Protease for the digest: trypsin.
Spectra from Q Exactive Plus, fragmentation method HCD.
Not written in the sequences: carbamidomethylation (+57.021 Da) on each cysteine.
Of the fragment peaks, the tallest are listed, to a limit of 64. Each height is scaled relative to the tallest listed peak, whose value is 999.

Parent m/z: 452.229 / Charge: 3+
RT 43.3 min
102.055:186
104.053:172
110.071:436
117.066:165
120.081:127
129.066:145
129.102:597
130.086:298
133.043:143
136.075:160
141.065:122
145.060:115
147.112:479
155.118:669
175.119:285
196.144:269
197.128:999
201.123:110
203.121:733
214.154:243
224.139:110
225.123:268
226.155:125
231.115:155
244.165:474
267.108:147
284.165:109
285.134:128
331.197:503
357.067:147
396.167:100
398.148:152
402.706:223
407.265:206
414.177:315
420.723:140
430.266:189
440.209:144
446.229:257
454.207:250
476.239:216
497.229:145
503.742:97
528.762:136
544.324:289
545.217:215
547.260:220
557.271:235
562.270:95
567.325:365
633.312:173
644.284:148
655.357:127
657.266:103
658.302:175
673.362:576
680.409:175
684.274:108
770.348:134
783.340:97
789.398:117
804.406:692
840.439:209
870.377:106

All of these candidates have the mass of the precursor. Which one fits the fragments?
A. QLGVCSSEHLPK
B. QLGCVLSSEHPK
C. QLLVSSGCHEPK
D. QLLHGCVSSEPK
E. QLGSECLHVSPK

E, that is, QLGSECLHVSPK. b and y ions with a match: 4 for A, 4 for B, 3 for C, 3 for D and 11 for E.

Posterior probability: 0.90
Fragment annotation: Imm-E = 102.055, Imm-H = 110.071, y1-H2O = 129.102, y1-NH3 = 130.086, Imm-C(cam) = 133.043, y1 = 147.112, a2 = 214.154, b2-H2O = 224.139, b2-NH3 = 225.123, y2-H2O = 226.155, y2 = 244.165, y5++ = 284.165, y3 = 331.197, y7++ = 420.723, y4 = 430.266, precursor-H2O+++ = 446.229, b8-H2O++ = 454.207, y8-H2O++ = 476.239, b9-H2O++ = 503.742, y9++ = 528.762, b10-H2O++ = 547.260, y10++ = 557.271, y5 = 567.325, b6-H2O = 657.266, y6 = 680.409, b7-H2O = 770.348, y7 = 840.439
Probable second peptide in the scan: VMEHFIK [z=2] - b2 = 231.115, y3 = 407.265, y4 = 544.324, b5 = 644.284, y5 = 673.362, y6 = 804.406